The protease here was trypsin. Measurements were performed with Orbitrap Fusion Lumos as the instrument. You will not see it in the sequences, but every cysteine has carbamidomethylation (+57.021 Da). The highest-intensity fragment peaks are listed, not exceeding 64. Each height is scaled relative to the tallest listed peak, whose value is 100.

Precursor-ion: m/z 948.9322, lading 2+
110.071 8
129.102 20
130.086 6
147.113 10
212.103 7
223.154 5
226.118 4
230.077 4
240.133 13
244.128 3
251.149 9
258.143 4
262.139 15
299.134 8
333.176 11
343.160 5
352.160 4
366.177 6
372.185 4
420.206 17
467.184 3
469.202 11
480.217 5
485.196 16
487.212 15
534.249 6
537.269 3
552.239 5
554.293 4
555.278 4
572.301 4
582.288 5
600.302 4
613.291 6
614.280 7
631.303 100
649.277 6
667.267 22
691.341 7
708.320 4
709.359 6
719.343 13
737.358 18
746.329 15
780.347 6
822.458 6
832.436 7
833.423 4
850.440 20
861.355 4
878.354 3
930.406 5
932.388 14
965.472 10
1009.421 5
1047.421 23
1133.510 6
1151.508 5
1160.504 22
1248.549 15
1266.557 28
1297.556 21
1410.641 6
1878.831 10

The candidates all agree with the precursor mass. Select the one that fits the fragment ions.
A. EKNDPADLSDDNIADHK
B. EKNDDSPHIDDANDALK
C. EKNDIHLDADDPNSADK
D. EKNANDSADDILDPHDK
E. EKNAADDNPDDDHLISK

(C)
Compare the matched b and y ions: 5 for A, 6 for B, 22 for C, 6 for D and 3 for E.

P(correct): 0.99
Peak assignments: [(110.071, "immonium H"), (129.102, "y1-H2O"), (130.086, "y1-NH3"), (147.113, "y1"), (212.103, "PN internal"), (223.154, "IH-CO internal"), (230.077, "ND internal"), (240.133, "b2-H2O"), (244.128, "y2-H2O"), (251.149, "IH internal"), (258.143, "b2"), (262.139, "y2"), (299.134, "PNS internal"), (333.176, "y3"), (343.160, "NDI internal"), (366.177, "DIH internal"), (372.185, "b3"), (420.206, "y4"), (469.202, "b4-H2O"), (480.217, "NDIH internal"), (485.196, "PNSAD internal"), (487.212, "b4"), (534.249, "y5"), (572.301, "a5"), (582.288, "b5-H2O"), (600.302, "b5"), (613.291, "y6-H2O"), (614.280, "y6-NH3"), (631.303, "y6"), (649.277, "y12²⁺"), (709.359, "a6"), (719.343, "b6-H2O"), (737.358, "b6"), (746.329, "y7"), (832.436, "b7-H2O"), (833.423, "b7-NH3"), (850.440, "b7"), (861.355, "y8"), (932.388, "y9"), (965.472, "b8"), (1047.421, "y10"), (1133.510, "b10-H2O"), (1160.504, "y11"), (1248.549, "b11-H2O"), (1266.557, "b11"), (1297.556, "y12"), (1410.641, "y13")]